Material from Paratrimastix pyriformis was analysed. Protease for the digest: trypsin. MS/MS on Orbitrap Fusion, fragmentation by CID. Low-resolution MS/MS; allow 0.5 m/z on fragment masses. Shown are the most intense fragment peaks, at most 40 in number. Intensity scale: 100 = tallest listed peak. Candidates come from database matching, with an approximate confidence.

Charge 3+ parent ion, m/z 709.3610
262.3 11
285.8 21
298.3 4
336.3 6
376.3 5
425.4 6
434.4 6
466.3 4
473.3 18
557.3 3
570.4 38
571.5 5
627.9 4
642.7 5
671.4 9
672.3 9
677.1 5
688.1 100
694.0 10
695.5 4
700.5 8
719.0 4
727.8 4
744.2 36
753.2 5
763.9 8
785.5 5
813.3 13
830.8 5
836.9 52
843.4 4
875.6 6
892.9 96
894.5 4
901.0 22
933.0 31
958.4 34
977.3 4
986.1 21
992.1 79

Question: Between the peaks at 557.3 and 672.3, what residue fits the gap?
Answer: Subtraction gives 115.0, which matches the residue mass of aspartate (D) (115.0).

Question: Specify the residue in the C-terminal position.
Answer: That is arginine (R).

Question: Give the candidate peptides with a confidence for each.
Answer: (+229.16)-IVDDSEIM(+15.99)K(+229.16)EDDSR (high)

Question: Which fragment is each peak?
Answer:
y2: 262.3
b3: 557.3
b4: 672.3
y10-H2O 2+: 719.0
y10 2+: 727.8
y11 2+: 785.5
b11 2+: 875.6
y13 2+: 892.9
b12 2+: 933.0

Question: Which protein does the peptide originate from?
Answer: Mago nashi-like protein (PAPYR_3505, A0ABQ8UQ87), residues 98 to 111.